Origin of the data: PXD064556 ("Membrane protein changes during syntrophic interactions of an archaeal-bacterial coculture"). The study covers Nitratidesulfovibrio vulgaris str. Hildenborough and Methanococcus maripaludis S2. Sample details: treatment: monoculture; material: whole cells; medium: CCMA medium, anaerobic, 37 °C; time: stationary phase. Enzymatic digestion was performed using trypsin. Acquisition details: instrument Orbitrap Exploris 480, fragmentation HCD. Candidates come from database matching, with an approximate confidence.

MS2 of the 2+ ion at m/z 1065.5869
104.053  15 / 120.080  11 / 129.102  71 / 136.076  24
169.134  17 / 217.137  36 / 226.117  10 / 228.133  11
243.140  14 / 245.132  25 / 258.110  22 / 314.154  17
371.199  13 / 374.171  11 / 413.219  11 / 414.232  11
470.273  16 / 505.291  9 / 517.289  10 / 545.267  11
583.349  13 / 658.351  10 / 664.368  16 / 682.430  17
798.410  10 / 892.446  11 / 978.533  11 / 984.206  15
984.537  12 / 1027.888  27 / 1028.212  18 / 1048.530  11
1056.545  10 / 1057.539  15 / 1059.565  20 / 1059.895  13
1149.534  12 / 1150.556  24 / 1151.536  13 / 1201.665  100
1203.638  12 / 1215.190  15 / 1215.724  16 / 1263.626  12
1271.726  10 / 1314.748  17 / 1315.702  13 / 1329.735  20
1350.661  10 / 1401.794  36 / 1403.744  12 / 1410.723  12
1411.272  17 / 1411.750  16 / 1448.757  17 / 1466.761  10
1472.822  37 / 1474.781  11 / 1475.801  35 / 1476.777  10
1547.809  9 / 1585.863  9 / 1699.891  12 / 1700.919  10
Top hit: MLSVNLASLPIVEEMISRK, highly likely, 90%
Modifications: none; Chemical formula: C93H164N24O28S2; Error: +0.2 ppm; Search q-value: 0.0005; Source protein: Methenyltetrahydromethanopterin cyclohydrolase (mch, Q6LY02); Protein positions: 1-19
Assignments: y7 892.446 | y10 1201.665 | y11 1314.748 | y12 1401.794 | y13 1472.822 | b2 245.132 | b5 545.267 | b6 658.351 | y1-H2O 129.102 | b3-H2O 314.154 | b4-H2O 413.219 | b8-H2O 798.410 | a2 217.137 | imm. M 104.053